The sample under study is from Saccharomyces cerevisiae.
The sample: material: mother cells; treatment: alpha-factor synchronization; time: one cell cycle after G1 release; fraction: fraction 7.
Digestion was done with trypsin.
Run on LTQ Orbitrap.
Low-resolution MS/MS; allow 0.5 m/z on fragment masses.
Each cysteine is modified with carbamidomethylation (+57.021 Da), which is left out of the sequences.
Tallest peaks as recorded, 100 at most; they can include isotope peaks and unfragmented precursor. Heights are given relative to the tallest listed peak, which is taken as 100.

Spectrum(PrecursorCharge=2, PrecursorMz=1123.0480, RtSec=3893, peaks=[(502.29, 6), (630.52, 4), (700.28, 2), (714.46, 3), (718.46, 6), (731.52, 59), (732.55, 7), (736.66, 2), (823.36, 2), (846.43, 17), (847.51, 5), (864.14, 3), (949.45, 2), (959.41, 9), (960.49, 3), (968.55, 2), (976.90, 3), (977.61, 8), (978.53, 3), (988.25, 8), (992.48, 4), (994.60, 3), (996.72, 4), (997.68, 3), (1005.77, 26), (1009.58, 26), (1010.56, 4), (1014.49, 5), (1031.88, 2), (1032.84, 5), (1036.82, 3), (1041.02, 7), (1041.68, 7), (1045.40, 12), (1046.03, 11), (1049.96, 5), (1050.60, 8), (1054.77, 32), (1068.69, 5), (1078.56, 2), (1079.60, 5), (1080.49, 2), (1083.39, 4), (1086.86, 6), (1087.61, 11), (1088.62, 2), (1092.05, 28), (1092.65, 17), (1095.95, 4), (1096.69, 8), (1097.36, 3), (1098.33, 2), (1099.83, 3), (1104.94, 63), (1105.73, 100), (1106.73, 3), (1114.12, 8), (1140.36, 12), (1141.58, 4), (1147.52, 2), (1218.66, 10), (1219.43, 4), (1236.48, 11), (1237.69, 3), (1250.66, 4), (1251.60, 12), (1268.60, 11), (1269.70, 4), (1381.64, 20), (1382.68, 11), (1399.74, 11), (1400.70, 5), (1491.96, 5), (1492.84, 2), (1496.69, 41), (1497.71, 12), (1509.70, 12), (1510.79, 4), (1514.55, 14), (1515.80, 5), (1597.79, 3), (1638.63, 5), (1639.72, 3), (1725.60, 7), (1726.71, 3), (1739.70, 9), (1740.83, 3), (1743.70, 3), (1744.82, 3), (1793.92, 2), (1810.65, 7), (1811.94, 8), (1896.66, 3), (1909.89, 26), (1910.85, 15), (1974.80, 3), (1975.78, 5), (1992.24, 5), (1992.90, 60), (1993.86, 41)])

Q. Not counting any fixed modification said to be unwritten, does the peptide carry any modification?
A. No, nothing to report.

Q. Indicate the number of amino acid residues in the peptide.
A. 20 residues.

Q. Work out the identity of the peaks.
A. 502.29 [y(5)], 630.52 [y(6)], 731.52 [y(7)], 1009.58 [y(9)], 1140.36 [y(10)], 1268.60 [y(11)], 1381.64 [y(12)], 1509.70 [y(13)], 1638.63 [y(14)], 1739.70 [y(15)], 1909.89 [y(17)], 1054.77 [y(19)^2], 977.61 [b(9)], 1105.73 [b(10)], 1236.48 [b(11)], 1399.74 [b(12)], 1514.55 [b(13)], 1743.70 [b(15)], 992.48 [y(9)-NH3], 1250.66 [y(11)-H2O], 1251.60 [y(11)-NH3], 1793.92 [y(16)-NH3], 1045.40 [y(19)-H2O^2], 718.46 [b(7)-H2O], 959.41 [b(9)-H2O], 1087.61 [b(10)-H2O], 1218.66 [b(11)-H2O], 1496.69 [b(13)-H2O], 1597.79 [b(14)-H2O], 949.45 [a(9)], 846.43 [y(8) or b(8)-H2O], 1114.12 [p-H2O^2], 732.55 [y(7) iso1], 978.53 [b(9) iso1], 1010.56 [y(9) iso1], 1106.73 [b(10) iso1], 1269.70 [y(11) iso1], 1400.70 [b(12) iso1], 1510.79 [y(13) iso1], 1639.72 [y(14) iso1], 1740.83 [y(15) iso1], 1744.82 [b(15) iso1], 1910.85 [y(17) iso1]

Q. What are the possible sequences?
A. HPTVATEQLQMYDTQGNLAK
ID confidence: 99%
Could also be: none close

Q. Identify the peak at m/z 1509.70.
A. The peak at m/z 1509.70 comes from y(13), that is, the last 13 residues (QLQMYDTQGNLAK), charge 1+.

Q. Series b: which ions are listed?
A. b9, b10, b11, b12, b13 and b15.

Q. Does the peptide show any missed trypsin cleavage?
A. None.